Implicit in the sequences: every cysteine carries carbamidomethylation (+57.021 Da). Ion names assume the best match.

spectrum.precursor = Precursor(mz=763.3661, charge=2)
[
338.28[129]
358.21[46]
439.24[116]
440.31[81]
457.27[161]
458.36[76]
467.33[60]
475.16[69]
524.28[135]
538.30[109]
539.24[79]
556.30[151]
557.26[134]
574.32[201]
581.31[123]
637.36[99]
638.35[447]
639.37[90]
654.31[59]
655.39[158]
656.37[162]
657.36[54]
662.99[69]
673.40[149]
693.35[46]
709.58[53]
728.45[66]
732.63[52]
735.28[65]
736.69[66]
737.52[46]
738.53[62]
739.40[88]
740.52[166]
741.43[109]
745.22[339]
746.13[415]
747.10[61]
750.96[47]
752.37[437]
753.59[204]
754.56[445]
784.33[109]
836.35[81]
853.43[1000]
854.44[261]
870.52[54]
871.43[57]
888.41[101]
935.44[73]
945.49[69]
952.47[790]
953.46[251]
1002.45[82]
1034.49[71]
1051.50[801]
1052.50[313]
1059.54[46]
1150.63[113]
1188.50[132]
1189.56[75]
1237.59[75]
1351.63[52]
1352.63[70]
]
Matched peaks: 338.28 [y2], 358.21 [b4-H2O], 457.27 [b5-H2O], 467.33 [y3], 475.16 [b5], 524.28 [y4], 556.30 [b6-H2O], 574.32 [b6], 581.31 [y5], 638.35 [y6], 639.37 [y6 13C], 655.39 [b7-H2O], 656.37 [b7-NH3], 657.36 [b7-NH3 13C], 662.99 [y13^2], 673.40 [b7], 735.28 [y7-NH3], 752.37 [y7], 754.56 [precursor-H2O^2], 836.35 [y8-NH3], 853.43 [y8], 854.44 [y8 13C], 870.52 [b9-H2O], 871.43 [b9-NH3], 888.41 [b9], 935.44 [y9-NH3], 945.49 [b10], 952.47 [y9], 953.46 [y9 13C], 1002.45 [b11], 1034.49 [y10-NH3], 1051.50 [y10], 1052.50 [y10 13C], 1059.54 [b12], 1150.63 [y11], 1188.50 [b13], 1189.56 [b13 13C], 1237.59 [y12], 1351.63 [b14]
Best hit: NSSSVVVTNGGGEYR (very strong)
Chemical formula: C62H100N20O25; Monoisotopic mass: 1524.7168 Da; Mass error: +0.5 ppm; Neutral mass: 1524.718 Da; Order taken from the database: N1-S2

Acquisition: Sample source (organism): Magallana gigas. Sample details: material: gill mitochondria; extract: phosphoprotein-enriched mitochondrial proteins. Peptides were produced with trypsin as the protease. MS2 resolution: low (0.5 m/z tolerance).